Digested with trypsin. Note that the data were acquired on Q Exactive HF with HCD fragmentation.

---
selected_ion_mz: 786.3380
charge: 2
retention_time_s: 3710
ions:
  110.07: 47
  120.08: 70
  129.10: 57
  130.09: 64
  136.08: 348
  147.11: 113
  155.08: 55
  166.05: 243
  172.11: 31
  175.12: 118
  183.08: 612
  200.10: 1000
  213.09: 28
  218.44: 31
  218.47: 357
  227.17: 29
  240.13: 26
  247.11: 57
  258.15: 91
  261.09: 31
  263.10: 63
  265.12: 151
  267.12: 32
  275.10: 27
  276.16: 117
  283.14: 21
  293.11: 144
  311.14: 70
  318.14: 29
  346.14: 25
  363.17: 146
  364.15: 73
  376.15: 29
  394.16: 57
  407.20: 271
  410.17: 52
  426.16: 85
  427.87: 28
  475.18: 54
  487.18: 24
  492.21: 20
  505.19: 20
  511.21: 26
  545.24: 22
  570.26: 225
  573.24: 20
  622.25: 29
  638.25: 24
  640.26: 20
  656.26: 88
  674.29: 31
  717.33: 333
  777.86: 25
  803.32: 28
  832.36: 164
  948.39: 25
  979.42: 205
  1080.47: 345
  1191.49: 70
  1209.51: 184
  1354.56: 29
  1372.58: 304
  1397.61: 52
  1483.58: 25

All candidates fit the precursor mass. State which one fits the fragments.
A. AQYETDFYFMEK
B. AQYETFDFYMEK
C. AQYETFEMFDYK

The answer is B.

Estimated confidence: 99%
Assigned peaks:
  147.11 y1
  276.16 y2
  407.20 y3
  570.26 y4
  717.33 y5
  832.36 y6
  979.42 y7
  1080.47 y8
  1209.51 y9
  1372.58 y10
  200.10 b2
  363.17 b3
  492.21 b4
  129.10 y1-H2O
  130.09 y1-NH3
  258.15 y2-H2O
  1191.49 y9-H2O
  1354.56 y10-H2O
  183.08 b2-NH3
  346.14 b3-NH3
  475.18 b4-NH3
  172.11 a2
  261.09 int. ME
  263.10 int. FD
  265.12 int. YE-CO
  275.10 int. YE-H2O
  283.14 int. FY-CO
  293.11 int. YE
  311.14 int. FY
  364.15 int. TFD
  376.15 int. YET-H2O
  394.16 int. YET
  410.17 int. FDF
  426.16 int. DFY
  573.24 int. FDFY
  120.08 Imm-F
  136.08 Imm-Y